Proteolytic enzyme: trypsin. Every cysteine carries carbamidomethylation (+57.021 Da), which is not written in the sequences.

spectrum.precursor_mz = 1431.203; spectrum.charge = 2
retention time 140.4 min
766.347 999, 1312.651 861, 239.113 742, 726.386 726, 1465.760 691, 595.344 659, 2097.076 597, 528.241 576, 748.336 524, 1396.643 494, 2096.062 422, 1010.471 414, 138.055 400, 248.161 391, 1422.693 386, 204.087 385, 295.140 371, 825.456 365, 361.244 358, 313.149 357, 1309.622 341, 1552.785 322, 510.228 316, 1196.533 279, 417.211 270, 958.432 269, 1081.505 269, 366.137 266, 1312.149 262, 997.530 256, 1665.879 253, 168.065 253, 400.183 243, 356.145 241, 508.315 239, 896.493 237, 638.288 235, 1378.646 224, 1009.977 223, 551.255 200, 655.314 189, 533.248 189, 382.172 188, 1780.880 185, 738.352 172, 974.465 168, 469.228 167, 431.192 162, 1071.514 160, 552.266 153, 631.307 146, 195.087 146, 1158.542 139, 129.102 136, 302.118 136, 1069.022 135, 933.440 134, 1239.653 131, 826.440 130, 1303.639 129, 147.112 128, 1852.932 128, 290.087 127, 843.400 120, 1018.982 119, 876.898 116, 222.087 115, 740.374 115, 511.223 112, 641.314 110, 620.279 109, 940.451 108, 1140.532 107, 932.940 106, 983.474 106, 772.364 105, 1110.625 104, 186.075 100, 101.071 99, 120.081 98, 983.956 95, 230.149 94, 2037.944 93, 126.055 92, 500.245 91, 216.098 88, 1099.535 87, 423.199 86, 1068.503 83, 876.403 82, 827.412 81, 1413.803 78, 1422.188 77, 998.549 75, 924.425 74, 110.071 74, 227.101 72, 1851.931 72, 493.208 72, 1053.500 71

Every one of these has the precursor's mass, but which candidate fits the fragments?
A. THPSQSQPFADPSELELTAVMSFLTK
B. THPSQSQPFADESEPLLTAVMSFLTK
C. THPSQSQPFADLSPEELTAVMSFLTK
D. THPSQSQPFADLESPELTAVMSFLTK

Select C (THPSQSQPFADLSPEELTAVMSFLTK). In terms of matched b and y ions, the counts are 29 for A, 28 for B, 33 for C and 31 for D.

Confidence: almost certain
Assignments: {"147.112": "y1", "248.161": "y2", "361.244": "y3", "508.315": "y4", "595.344": "y5", "726.386": "y6", "825.456": "y7", "896.493": "y8", "997.530": "y9", "1110.625": "y10", "1239.653": "y11", "1465.760": "y13", "1552.785": "y14", "1665.879": "y15", "1780.880": "y16", "1851.931": "y17", "2096.062": "y19", "1312.149": "y24^2", "239.113": "b2", "423.199": "b4", "551.255": "b5", "638.288": "b6", "766.347": "b7", "1010.471": "b9", "1081.505": "b10", "1196.533": "b11", "1309.622": "b12", "1396.643": "b13", "876.403": "b16^2", "932.940": "b17^2", "983.474": "b18^2", "1018.982": "b19^2", "1068.503": "b20^2", "129.102": "y1-H2O", "230.149": "y2-H2O", "1303.639": "y24-NH3^2", "533.248": "b5-H2O", "620.279": "b6-H2O", "748.336": "b7-H2O", "1378.646": "b13-H2O", "738.352": "b14-H2O^2", "924.425": "b17-NH3^2", "974.465": "b18-H2O^2", "1009.977": "b19-H2O^2", "1422.188": "precursor-H2O^2", "1422.693": "precursor-NH3^2", "216.098": "int(SQ)", "227.101": "int(PE)", "295.140": "int(PSQ-H2O)", "313.149": "int(PSQ)", "356.145": "int(PEE)", "400.183": "int(PSQS)", "431.192": "int(SQSQ)", "469.228": "int(PEEL)", "528.241": "int(PSQSQ)", "631.307": "int(PFADLS)", "641.314": "int(PEELTA)", "101.071": "imm. Q", "110.071": "imm. H", "120.081": "imm. F", "876.898": "b16^2 isotope", "933.440": "b17^2 isotope", "1852.932": "y17 isotope", "2097.076": "y19 isotope"}